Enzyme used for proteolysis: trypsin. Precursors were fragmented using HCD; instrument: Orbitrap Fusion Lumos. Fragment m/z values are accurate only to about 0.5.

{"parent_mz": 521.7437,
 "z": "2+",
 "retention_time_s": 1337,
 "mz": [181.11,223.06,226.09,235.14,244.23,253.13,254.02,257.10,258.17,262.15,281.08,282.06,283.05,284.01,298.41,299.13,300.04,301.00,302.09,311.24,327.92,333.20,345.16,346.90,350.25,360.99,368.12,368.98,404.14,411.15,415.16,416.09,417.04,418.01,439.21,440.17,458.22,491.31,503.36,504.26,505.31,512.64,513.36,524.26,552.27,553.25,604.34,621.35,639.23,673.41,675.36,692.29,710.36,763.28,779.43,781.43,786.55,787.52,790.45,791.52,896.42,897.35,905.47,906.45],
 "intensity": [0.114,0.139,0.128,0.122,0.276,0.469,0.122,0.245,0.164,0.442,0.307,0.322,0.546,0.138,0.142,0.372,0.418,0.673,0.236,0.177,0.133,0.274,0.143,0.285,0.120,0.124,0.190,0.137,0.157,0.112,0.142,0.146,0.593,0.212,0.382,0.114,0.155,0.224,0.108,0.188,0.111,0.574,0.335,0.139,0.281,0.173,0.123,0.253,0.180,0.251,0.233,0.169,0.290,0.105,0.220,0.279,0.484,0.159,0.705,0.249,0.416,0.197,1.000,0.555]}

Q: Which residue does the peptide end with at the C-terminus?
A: It is lysine (K).

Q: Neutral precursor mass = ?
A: 1041.473 Da. Working: subtract the proton mass 1.00728 from the m/z, then multiply by 2.

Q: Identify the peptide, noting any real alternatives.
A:
#1 HDDALSAADK (very strong)

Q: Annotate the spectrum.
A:
mz,ion
262.15,y2+
333.20,y3+
404.14,y4+
491.31,y5+
604.34,y6+
675.36,y7+
790.45,y8+
905.47,y9+
253.13,b2+
368.12,b3+
439.21,b4+
552.27,b5+
639.23,b6+
710.36,b7+
781.43,b8+
896.42,b9+
235.14,b2-H2O+
621.35,b6-H2O+
692.29,b7-H2O+
411.15,a4+
512.64,p-H2O++
440.17,b4+ isotope
791.52,y8+ isotope
897.35,b9+ isotope
906.45,y9+ isotope

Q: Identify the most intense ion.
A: Assignment for m/z 905.47: y9+, i.e. the last 9 residues (DDALSAADK), charge 1+.

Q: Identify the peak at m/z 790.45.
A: m/z 790.45 is assigned as y8+, that is, the last 8 residues (DALSAADK), charge 1+.